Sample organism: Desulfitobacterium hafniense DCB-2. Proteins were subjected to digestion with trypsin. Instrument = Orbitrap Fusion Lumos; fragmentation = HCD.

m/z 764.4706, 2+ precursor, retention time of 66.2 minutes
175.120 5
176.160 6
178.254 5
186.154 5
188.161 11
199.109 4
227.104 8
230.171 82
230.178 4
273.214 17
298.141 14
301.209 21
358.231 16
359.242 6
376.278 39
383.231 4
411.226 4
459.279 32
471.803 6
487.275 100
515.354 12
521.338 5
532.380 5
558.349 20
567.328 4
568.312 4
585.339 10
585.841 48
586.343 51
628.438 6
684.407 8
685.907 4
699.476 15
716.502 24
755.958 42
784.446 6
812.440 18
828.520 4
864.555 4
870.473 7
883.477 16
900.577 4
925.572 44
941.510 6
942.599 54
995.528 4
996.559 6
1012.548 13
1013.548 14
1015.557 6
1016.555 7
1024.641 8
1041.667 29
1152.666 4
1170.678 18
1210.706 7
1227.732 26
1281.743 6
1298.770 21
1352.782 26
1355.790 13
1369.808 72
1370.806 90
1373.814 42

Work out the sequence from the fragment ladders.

Since the precursor at m/z 764.4706 has charge 2+, its neutral mass is 1526.927 Da.

The y ladder begins at 19.018 (water plus a proton) and is read from the C-terminus:
y1 376.278: +357.260 = K(+229.16)
y2 532.380: +156.102 = R
y4 716.502: +184.122 = a mass that would fit A + L/I
y6 942.599: +226.097 = a mass that would fit E + P
y7 1041.667: +99.068 = V
y(n) 1227.732: +186.065 = a mass that would fit W, or A + D, or E + G
Subtract the last y ion from the whole peptide (MH+): 300.20 = A with the terminal +229.16

b ladder from the N-terminus, baseline proton = 1.007:
b1 301.209: +300.202 = A with the terminal +229.16
b2 358.231: +57.022 = G
b3 487.275: +129.044 = E
b4 586.343: +99.068 = V
b6 812.440: +226.097 = a mass that would fit E + P
b7 883.477: +71.037 = A
b8 996.559: +113.082 = L/I
b9 1152.666: +156.107 = R
Between the last b ion and the whole peptide (MH+ - H2O): 357.26 = K(+229.16)

From these steps alone: [TMT6plex]-AGEV{226.097}ALRK[TMT6plex]. L is written for L/I.

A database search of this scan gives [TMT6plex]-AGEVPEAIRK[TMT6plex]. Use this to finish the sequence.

226.097 = PE (calculated 226.095)
Whole peptide: calculated 1526.919 Da, measured 1526.927.

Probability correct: 99%
Fragment ions: 199.109 internal-PE-CO | 227.104 internal-PE | 230.171 cleaved tag | 273.214 a1+ | 298.141 internal-PEA | 301.209 b1+ | 358.231 b2+ | 376.278 y1+ | 411.226 internal-PEAI | 459.279 a3+ | 471.803 y6++ | 487.275 b3+ | 515.354 y2-NH3+ | 521.338 y7++ | 532.380 y2+ | 558.349 a4+ | 567.328 internal-PEAIR | 586.343 b4+ | 628.438 y3-NH3+ | 699.476 y4-NH3+ | 716.502 y4+ | 755.958 parent-NH3++ | 784.446 a6+ | 812.440 b6+ | 828.520 y5-NH3+ | 883.477 b7+ | 925.572 y6-NH3+ | 942.599 y6+ | 996.559 b8+ | 1024.641 y7-NH3+ | 1041.667 y7+ | 1152.666 b9+ | 1210.706 y9-NH3+ | 1227.732 y9+